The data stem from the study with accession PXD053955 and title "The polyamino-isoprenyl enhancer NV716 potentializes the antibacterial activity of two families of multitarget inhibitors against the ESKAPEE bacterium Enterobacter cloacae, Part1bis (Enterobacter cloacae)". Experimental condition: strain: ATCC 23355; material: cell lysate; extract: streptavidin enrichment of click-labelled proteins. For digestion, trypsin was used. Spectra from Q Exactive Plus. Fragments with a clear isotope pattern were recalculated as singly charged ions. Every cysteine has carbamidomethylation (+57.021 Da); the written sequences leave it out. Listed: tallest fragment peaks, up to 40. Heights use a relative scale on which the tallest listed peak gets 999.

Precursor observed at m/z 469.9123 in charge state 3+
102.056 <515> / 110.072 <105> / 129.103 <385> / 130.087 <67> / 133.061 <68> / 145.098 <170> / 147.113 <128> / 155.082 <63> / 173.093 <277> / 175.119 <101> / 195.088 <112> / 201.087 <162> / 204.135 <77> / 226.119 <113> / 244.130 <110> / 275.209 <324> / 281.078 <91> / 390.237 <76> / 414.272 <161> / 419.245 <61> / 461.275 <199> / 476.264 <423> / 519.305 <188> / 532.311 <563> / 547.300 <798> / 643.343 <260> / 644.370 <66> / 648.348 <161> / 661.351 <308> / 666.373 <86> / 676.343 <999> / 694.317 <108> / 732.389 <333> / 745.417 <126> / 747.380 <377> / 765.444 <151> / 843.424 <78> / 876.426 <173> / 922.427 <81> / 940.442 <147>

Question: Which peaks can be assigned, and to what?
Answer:
m/z 676.343: b6
m/z 547.300: b5
m/z 532.311: y5
m/z 102.056: immonium E
m/z 476.264: b4
m/z 129.103: y1-H2O
m/z 747.380: b7
m/z 732.389: y7
m/z 275.209: y2
m/z 661.351: y6
m/z 173.093: AE-CO internal
m/z 643.343: y6-H2O
m/z 461.275: y4
m/z 519.305: a5
m/z 876.426: b8
m/z 201.087: AE internal
m/z 648.348: a6
m/z 147.113: y1
m/z 244.130: DK internal
m/z 843.424: y8-H2O
m/z 390.237: y3
m/z 130.087: y1-NH3
m/z 419.245: b3

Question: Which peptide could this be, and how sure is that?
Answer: RVYGAEAEAADKK
Assignment confidence: near certain

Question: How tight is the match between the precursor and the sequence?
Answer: The error is -0.2 ppm relative to the theoretical m/z of 469.9124.